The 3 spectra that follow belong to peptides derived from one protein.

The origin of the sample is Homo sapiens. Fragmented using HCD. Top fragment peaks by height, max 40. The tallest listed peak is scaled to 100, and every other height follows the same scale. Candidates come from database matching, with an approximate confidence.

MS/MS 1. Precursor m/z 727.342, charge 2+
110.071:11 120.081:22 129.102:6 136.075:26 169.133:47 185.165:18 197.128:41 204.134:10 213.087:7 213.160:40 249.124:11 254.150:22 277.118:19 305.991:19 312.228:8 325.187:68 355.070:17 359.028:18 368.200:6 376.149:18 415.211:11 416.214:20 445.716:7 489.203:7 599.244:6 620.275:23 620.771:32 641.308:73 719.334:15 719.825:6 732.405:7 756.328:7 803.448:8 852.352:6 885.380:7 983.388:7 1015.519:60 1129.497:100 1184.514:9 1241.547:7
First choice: PVQPFEDPEHMK (prob. 99%)
Ion assignments:
  110.071 Imm-H
  120.081 Imm-F
  129.102 y1-H2O
  169.133 a2
  197.128 b2
  213.087 internal-DP
  249.124 internal-FE-CO
  277.118 internal-FE
  325.187 b3
  415.211 y3
  620.275 y10-H2O^2+
  620.771 y10-NH3^2+
  641.308 y5
  756.328 y6
  885.380 y7
  1129.497 y9

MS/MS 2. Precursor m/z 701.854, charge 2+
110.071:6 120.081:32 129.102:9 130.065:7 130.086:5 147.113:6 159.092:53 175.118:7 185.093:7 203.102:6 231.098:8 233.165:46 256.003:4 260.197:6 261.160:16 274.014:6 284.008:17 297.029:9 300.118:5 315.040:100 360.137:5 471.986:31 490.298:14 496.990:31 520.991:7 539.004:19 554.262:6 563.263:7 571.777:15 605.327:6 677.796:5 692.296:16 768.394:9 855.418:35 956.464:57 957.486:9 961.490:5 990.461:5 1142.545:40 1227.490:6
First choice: LFWTSYDTNKK (prob. 99%)
Ion assignments:
  120.081 Imm-F
  129.102 y1-H2O
  130.086 y1-NH3
  147.113 y1
  159.092 Imm-W
  233.165 a2
  261.160 b2
  490.298 y4
  563.263 y9-NH3^2+
  571.777 y9^2+
  605.327 y5
  768.394 y6
  855.418 y7
  956.464 y8
  1142.545 y9

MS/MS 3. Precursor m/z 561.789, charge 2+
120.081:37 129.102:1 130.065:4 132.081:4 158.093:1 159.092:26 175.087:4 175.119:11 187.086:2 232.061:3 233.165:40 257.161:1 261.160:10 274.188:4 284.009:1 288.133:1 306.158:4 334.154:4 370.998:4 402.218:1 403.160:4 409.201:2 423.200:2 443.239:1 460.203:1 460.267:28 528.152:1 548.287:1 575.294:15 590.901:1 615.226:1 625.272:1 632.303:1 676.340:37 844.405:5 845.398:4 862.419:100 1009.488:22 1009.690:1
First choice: IFWTDWVR (prob. 99%)
Ion assignments:
  120.081 Imm-F
  158.093 y1-NH3
  159.092 Imm-W
  175.119 y1
  233.165 a2
  257.161 y2-NH3
  261.160 b2
  274.188 y2
  288.133 internal-WT
  306.158 internal-FW-CO
  334.154 internal-FW
  403.160 internal-WTD
  423.200 y6-NH3^2+
  443.239 y3-NH3
  460.267 y3
  548.287 b4
  575.294 y4
  676.340 y5
  844.405 y6-H2O
  845.398 y6-NH3
  862.419 y6
  1009.488 y7

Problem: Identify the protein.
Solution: Prolow-density lipoprotein receptor-related protein 1 (LRP1, Q07954).